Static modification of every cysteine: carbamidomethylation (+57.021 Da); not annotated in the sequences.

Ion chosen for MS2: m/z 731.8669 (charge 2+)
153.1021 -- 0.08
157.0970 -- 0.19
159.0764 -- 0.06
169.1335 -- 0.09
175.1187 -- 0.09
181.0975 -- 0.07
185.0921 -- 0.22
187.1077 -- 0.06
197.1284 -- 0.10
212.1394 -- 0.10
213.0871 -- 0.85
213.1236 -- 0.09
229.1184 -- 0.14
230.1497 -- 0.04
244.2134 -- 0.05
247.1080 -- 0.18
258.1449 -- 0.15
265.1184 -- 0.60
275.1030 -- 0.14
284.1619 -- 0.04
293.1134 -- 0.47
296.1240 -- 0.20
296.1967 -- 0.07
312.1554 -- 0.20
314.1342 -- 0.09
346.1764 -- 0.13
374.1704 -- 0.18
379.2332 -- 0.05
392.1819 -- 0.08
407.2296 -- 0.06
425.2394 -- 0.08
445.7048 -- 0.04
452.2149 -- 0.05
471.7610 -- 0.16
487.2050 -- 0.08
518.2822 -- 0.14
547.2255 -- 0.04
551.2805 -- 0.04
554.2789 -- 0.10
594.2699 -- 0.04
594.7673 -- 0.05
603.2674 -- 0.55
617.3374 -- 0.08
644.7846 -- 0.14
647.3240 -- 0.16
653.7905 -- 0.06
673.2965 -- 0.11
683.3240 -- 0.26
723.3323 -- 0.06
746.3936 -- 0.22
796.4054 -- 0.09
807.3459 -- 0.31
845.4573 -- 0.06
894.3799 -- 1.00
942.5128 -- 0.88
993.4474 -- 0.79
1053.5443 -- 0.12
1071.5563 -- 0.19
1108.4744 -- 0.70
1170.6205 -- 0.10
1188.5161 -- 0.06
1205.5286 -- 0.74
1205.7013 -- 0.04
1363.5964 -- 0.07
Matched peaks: y4 at 518.2822, y5 +E at 647.3240, y6 +V at 746.3936, y7 +V at 845.4573, y8 +P at 942.5128, y8²⁺ at 471.7610, y9 +E at 1071.5563, y10 +V at 1170.6205, b2 +EY at 293.1134, b3 +V at 392.1819, y9-H2O at 1053.5443, b2-H2O at 275.1030, b3-H2O at 374.1704, a2 at 265.1184, int(PVV) at 296.1967, int(VEPV) at 425.2394, int(VEEE) at 487.2050, int(PVVEE) at 554.2789, int(PVVEEE) at 683.3240
Candidate sequences:
  EYVEPVVEEEIK (prob. 0.99)
Modified residues: none
Formula: C66H103N13O24
Precursor mass error: -3.2 ppm
Share of listed intensity explained: 33%
Organism: Entamoeba histolytica
Residues whose order the peaks leave open: E1-Y2, E9-K12

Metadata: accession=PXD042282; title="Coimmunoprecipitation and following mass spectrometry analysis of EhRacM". Source species: Entamoeba histolytica HM-1:IMSS. The sample: strain: HM-1:IMSS; material: trophozoites; genotype: HA-EhRacM overexpression; treatment: DSP crosslinking; medium: BIS medium; extract: anti-HA co-immunoprecipitation eluate. enzyme=trypsin. Acquisition instrument: Orbitrap Fusion Lumos.